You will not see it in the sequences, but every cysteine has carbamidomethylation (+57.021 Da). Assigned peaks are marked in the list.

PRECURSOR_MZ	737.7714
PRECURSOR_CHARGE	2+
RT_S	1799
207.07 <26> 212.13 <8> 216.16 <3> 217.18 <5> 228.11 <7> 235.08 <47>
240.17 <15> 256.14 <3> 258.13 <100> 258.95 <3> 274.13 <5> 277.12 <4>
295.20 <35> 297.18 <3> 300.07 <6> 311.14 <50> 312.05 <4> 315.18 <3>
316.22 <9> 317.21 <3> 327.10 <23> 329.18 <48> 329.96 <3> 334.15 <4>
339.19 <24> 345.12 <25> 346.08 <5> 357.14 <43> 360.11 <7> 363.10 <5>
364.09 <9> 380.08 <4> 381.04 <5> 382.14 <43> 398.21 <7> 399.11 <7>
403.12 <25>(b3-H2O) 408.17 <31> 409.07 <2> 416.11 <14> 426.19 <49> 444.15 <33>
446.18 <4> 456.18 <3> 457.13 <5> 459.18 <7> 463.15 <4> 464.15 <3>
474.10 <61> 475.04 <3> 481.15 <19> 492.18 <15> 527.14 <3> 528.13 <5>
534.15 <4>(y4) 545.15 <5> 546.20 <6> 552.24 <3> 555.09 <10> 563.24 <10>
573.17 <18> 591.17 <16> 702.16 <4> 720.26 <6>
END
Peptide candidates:
1. ECMDM[Oxidation]EEVMER (55%)
Precursor neutral mass: 1473.528 Da

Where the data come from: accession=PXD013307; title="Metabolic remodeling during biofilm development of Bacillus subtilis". Taxonomy: Bacillus subtilis subsp. subtilis NCIB 3610 = ATCC 6051 = DSM 10. Sample conditions: strain: NCIB 3610; material: pellicle biofilm cells; time: 28 h. Digested with trypsin. The peptide ions were fragmented by HCD. Low-resolution MS/MS; allow 0.5 m/z on fragment masses.